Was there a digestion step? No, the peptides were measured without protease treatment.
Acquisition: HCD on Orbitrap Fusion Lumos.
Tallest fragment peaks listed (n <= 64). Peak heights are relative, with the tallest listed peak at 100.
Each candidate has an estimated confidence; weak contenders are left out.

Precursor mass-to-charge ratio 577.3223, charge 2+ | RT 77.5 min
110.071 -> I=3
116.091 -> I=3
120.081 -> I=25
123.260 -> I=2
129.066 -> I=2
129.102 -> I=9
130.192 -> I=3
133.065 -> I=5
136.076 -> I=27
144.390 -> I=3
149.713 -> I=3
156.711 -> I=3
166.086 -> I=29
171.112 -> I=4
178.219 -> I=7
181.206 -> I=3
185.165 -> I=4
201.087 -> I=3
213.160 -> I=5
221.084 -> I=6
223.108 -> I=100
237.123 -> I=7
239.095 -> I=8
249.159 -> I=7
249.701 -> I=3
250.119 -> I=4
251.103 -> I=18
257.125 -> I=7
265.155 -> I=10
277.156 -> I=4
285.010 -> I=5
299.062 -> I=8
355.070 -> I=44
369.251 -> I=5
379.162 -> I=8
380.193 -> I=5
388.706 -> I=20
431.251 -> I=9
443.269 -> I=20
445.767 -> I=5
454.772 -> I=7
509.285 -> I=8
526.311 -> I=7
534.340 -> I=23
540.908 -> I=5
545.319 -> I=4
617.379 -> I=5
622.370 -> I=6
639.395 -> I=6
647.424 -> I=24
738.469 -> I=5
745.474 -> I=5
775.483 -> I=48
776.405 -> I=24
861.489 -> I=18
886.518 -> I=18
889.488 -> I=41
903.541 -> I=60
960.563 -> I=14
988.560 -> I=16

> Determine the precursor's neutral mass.
The calculation (m/z − 1.00728) × 2 returns 1152.630 Da.

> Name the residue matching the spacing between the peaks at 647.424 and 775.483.
It works out to 128.059, which fits glutamine (Q) (residue mass 128.059).

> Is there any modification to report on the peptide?
Modifications to report: none.

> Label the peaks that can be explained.
120.081,imm(F)
136.076,imm(Y)
166.086,y1
185.165,LV-CO internal
213.160,LV internal
223.108,a2
251.103,b2
257.125,QQ internal
265.155,y2
379.162,b3
380.193,b6-NH3^2+
388.706,b6^2+
526.311,QQLR internal
534.340,y4
647.424,y5
775.483,y6
776.405,b6
861.489,a7
886.518,y7-NH3
889.488,b7
903.541,y7
960.563,a8
988.560,b8

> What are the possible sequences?
SYQQLRLVF
Confidence: firm, 99%

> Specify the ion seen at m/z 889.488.
It is b7 at m/z 889.488: the first 7 residues (SYQQLRL), charge 1+.